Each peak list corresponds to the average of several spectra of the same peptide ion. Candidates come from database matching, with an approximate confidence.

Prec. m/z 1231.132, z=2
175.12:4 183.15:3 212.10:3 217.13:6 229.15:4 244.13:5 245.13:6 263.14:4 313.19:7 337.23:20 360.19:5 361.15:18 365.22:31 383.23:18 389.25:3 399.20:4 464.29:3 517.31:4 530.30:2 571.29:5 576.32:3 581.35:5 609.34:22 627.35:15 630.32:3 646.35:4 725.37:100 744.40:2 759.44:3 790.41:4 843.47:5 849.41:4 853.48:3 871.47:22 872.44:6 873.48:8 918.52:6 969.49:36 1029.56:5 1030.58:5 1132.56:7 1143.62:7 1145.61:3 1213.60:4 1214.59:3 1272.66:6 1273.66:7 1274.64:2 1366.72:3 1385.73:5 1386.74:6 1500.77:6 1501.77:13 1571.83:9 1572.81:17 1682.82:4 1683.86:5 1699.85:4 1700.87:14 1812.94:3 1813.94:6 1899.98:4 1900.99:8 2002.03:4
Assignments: 175.12 is y1; 389.25 is y3; 517.31 is y4; 646.35 is y5; 759.44 is y6; 873.48 is y7; 1029.56 is y9; 1273.66 is y11; 1386.74 is y12; 1501.77 is y13; 1572.81 is y14; 1700.87 is y15; 1813.94 is y16; 1900.99 is y17; 2002.03 is y18; 313.19 is b3; 1682.82 is y15-H2O; 1683.86 is y15-NH3; 630.32 is b6-H2O; 744.40 is b7-NH3; 871.47 is b8-H2O; 872.44 is b8-NH3; 1274.64 is y11 iso1
Proposed peptides:
- LAQFTSLQADLEN[Deamidated]GVNLEQTIR: 98%
Elemental formula: C106H173N29O38
Theoretical neutral mass: 2460.2496 Da
Intensity explained: 28%
Cleavages seen: 16 of 21

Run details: Derived from Escherichia coli. The experiment used HCD for fragmentation.